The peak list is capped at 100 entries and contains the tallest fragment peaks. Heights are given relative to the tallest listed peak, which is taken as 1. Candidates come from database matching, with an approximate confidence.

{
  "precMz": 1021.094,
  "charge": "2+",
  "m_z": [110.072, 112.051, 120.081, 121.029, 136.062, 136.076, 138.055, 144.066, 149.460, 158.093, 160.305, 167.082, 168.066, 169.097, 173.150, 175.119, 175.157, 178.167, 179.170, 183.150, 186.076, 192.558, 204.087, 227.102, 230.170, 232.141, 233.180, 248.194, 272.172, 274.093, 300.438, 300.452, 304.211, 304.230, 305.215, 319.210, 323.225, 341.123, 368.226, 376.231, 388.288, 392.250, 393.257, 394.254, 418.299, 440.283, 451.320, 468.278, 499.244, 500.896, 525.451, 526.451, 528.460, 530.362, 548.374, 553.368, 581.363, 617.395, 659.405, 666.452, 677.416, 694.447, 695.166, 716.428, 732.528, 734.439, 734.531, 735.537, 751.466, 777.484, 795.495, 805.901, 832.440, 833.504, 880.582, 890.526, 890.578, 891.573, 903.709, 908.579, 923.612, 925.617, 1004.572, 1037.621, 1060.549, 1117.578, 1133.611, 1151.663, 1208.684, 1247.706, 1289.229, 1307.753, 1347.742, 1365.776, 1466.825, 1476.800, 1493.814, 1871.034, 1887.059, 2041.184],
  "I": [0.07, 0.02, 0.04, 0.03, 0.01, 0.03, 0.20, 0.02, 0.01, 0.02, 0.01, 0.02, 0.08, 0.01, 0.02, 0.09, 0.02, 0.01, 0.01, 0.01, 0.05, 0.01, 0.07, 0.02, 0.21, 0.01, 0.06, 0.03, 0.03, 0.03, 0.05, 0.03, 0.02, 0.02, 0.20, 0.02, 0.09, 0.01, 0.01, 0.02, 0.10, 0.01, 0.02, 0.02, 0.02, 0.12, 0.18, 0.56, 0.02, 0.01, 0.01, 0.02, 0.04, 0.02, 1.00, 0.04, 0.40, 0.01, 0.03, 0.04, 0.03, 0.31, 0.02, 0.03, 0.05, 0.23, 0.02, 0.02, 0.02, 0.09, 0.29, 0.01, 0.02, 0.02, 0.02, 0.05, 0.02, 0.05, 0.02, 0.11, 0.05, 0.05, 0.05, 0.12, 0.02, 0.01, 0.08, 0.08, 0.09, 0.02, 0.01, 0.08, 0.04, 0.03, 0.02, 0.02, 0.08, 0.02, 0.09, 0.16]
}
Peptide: [TMTpro]-YILTIENGVGEPK[TMTpro] (confidence 0.99)
PTMs: a TMTpro tag on the N-terminus and a TMTpro tag on K13 | Monoisotopic mass: 2040.1752 Da | Bond coverage: 12 of 12 | Observed mass: 2040.173 Da
Marked peaks: immonium Y = 136.076 | internal EP = 227.102 | whole tag = 305.215 | a1 = 440.283 | y1 = 451.320 | b1 = 468.278 | y2-H2O = 530.362 | y2 = 548.374 | a2 = 553.368 | b2 = 581.363 | y3-H2O = 659.405 | a3 = 666.452 | y3 = 677.416 | b3 = 694.447 | y4-H2O = 716.428 | y4 = 734.439 | b4-H2O = 777.484 | b4 = 795.495 | y5 = 833.504 | a5 = 880.582 | y6 = 890.526 | b5 = 908.579 | y7 = 1004.572 | b6 = 1037.621 | y8 = 1133.611 | b7 = 1151.663 | b8 = 1208.684 | b9 = 1307.753 | y10 = 1347.742 | b11-NH3 = 1476.800 | b11 = 1493.814 | prec = 2041.184

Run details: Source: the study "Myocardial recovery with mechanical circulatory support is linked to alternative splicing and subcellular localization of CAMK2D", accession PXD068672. The biological source of the sample is Homo sapiens. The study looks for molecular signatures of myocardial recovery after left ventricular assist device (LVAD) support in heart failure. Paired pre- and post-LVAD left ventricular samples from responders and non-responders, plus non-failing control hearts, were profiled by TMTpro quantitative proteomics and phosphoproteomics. Recorded for this sample: material: left ventricular myocardium. Proteolysis was carried out with trypsin. Spectra from Q Exactive HF-X. The software merged each recognised isotope cluster into one peak at charge 1.